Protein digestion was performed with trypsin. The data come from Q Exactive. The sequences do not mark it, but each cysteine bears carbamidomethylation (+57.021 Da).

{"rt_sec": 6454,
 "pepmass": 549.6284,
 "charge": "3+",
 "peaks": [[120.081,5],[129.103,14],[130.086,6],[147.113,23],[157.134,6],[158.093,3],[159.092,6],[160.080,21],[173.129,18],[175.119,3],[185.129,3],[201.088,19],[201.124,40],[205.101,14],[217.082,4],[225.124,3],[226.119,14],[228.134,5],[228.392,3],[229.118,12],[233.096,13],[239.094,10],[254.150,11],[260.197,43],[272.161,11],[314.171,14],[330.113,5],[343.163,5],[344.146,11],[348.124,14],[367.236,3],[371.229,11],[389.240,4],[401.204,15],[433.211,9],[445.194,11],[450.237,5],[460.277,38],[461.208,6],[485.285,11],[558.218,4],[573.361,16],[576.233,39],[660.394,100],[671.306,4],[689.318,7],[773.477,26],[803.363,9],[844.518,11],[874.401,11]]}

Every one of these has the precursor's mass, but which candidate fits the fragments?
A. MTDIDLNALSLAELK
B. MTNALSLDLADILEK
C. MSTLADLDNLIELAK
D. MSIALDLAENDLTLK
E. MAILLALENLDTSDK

Result: A, MTDIDLNALSLAELK. The counts of b and y ions that match are 15 for A, 3 for B, 4 for C, 2 for D and 2 for E.

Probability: 99%
Peak identities:
129.103 y1-H2O+
130.086 y1-NH3+
147.113 y1+
157.134 AL-CO internal
173.129 LS-CO internal
185.129 AL internal
201.088 AE internal
201.124 LS internal
205.101 a2+
217.082 TD internal
228.134 LN internal
229.118 DI internal
233.096 b2+
254.150 ALS-H2O internal
260.197 y2+
272.161 ALS internal
314.171 LAE internal
330.113 b3-H2O+
343.163 DLN internal
344.146 DID internal
348.124 b3+
371.229 y3-H2O+
389.240 y3+
401.204 SLAE internal
433.211 a4+
445.194 TDID internal
460.277 y4+
461.208 b4+
558.218 b5-H2O+
573.361 y5+
576.233 b5+
660.394 y6+
671.306 b6-H2O+
689.318 b6+
773.477 y7+
803.363 b7+
844.518 y8+
874.401 b8+